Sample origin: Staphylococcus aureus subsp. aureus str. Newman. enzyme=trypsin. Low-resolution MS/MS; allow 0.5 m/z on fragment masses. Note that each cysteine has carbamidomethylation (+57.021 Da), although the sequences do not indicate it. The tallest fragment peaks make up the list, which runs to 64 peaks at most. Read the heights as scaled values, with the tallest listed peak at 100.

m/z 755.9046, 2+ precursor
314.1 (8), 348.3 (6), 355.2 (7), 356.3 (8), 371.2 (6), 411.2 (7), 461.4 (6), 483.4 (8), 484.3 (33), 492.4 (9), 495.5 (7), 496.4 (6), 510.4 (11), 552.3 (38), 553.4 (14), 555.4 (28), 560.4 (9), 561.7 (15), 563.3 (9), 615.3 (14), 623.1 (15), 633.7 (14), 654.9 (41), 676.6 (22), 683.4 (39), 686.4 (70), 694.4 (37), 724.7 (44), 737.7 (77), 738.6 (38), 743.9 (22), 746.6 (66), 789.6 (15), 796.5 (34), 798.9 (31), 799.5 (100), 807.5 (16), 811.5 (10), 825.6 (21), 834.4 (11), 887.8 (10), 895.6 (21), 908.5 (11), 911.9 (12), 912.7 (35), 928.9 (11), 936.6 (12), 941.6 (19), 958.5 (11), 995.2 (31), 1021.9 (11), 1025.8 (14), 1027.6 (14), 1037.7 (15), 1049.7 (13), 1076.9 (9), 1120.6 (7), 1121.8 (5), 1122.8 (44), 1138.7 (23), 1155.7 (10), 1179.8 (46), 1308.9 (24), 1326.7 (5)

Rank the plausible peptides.
TTEGPLLIMAGAGSGK[Label:13C(6)15N(2)], 0.99

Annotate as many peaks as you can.
y4 at 356.3, b4-H2O at 371.2, y6 at 484.3, y7 at 555.4, y14(2+) at 654.9, y8 at 686.4, b7-H2O at 694.4, precursor-H2O(2+) at 746.6, y9 at 799.5, b8-H2O at 807.5, b8 at 825.6, y10-NH3 at 895.6, y10 at 912.7, y11 at 1025.8, b10 at 1027.6, y12 at 1122.8, b12 at 1155.7, y13 at 1179.8, y14 at 1308.9

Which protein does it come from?
ATP-dependent DNA helicase PcrA (pcrA, P64318), residues 18 to 33.

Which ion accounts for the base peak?
For m/z 799.5, the assignment is y9: the last 9 residues (IMAGAGSGK), charge 1+.

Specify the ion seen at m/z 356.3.
m/z 356.3 is y4: the last 4 residues (GSGK), charge 1+.